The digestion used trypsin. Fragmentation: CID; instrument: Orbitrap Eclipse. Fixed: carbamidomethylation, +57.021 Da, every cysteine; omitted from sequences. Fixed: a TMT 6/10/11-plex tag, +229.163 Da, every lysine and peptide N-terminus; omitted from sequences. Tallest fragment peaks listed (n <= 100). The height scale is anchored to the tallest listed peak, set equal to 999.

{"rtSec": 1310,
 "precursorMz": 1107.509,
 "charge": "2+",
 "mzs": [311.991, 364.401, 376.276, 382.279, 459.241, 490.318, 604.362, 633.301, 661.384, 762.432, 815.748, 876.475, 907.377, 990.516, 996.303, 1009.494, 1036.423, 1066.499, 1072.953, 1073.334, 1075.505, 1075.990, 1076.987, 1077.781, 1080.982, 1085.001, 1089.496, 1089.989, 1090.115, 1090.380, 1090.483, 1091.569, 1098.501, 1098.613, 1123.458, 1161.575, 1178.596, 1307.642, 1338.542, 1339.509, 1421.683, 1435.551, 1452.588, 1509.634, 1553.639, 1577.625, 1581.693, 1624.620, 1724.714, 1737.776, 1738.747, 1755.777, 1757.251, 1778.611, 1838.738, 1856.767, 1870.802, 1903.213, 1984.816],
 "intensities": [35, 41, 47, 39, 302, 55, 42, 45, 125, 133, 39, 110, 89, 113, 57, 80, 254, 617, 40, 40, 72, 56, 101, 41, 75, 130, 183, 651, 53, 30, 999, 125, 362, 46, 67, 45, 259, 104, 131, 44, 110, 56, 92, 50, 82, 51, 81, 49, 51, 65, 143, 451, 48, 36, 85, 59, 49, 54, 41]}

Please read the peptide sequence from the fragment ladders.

The uncharged mass of the precursor at m/z 1107.509 (2+) is 2213.003 Da.

y ladder from the C-terminus, baseline water + proton = 19.018:
y1 376.276: +357.258 = K(+229.16)
y2 490.318: +114.042 = N
y3 604.362: +114.044 = N
y4 661.384: +57.022 = G
y5 762.432: +101.048 = T
y6 876.475: +114.043 = N
y7 990.516: +114.041 = N
y8 1091.569: +101.053 = T
y9 1178.596: +87.027 = S
y10 1307.642: +129.046 = E
y11 1421.683: +114.041 = N
y ion 1755.777: +334.094 = a stretch that the mass alone does not identify
y ion 1870.802: +115.025 = D
From the last y ion to the whole peptide (MH+): 343.21 = N with the terminal +229.16

The b series goes from the N-terminus, and its starting value is a proton (1.007):
b2 459.241: +458.234 = a gap consistent with D + N, after taking off the terminal +229.16
b4 633.301: +174.060 = a mass that would fit S + S
b6 907.377: +274.076 = a gap consistent with C(+57.02) + N
b7 1036.423: +129.046 = E
b8 1123.458: +87.035 = S
b10 1338.542: +215.084 = a gap consistent with N + T, or Q + S
b11 1452.588: +114.046 = N
b12 1553.639: +101.051 = T
b14 1724.714: +171.075 = a gap consistent with G + N
b15 1838.738: +114.024 = N
MH+ less water exceeds the last b ion by 357.26, corresponding to K(+229.16)

Between the cleavages of b 633.301 and y 1421.683, by the precursor mass: 160.03 = C(+57.02)

These steps get as far as ND[174.060 Da]CNESTNNTGNNK, leaving the gaps open.

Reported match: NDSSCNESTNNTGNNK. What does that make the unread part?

- SS: calculated 174.064, observed 174.060
Calculated mass 2213.002 Da; observed 2213.003 Da.

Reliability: 99%
Ions assigned: y1 376.28 | b2 459.24 | y2 490.32 | y3 604.36 | b4 633.30 | y4 661.38 | y5 762.43 | y6 876.48 | b6 907.38 | y7 990.52 | b7 1036.42 | y8 1091.57 | precursor-H2O(2+) 1098.50 | b8 1123.46 | y9-NH3 1161.58 | y9 1178.60 | y10 1307.64 | b10 1338.54 | y11 1421.68 | b11-NH3 1435.55 | b11 1452.59 | b12 1553.64 | b14 1724.71 | y14-H2O 1737.78 | y14-NH3 1738.75 | y14 1755.78 | b15 1838.74 | y15 1870.80